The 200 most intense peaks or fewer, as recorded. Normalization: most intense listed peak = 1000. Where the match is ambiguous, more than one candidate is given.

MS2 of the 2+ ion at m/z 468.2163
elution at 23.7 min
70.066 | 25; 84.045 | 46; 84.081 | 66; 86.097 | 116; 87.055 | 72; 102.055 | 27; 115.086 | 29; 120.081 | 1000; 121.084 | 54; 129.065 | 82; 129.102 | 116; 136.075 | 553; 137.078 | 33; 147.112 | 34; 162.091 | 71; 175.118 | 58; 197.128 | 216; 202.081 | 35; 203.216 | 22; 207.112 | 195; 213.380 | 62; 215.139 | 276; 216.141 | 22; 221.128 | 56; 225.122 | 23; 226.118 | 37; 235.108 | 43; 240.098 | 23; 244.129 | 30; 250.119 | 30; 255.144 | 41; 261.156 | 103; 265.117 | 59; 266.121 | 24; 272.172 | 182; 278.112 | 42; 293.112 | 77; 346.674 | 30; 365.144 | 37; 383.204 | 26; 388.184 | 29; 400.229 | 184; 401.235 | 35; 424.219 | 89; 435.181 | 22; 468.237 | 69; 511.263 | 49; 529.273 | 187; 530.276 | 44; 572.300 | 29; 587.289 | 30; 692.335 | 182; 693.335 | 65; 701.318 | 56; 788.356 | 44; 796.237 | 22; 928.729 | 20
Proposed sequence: FSNYYNK
Estimated confidence: firm
Mods: none
Formula: C44H58N10O13
Monoisotopic mass: 934.4185 Da
Explained intensity: 49%
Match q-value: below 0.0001
Stretches of unproven order: N3-Y4
Peak labels: y1 (147.112) | y2 (261.156) | y3 (424.219) | y6 (788.356) | b2 (235.108) | y1-H2O (129.102) | y2-NH3 (244.129) | a2 (207.112) | internal SN (202.081) | internal NY-CO (250.119) | internal NY (278.112) | internal SNY (365.144) | imm. K-NH3 (84.081) | imm. N (87.055) | imm. F (120.081) | imm. Y (136.075) | imm. F+i (121.084) | imm. Y+i (137.078)

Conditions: Sample: Maribacter sp. MAR_2009_72. Recorded for this sample: strain: MAR_2009_72 (DSM 29384); material: cells; medium: HaHa_100V with 0.3 g/L casamino acids; treatment: galactose; dose: 2 g/L; time: harvest at OD600 0.25. Proteins were proteolysed with trypsin. Measured on Q Exactive HF (HCD).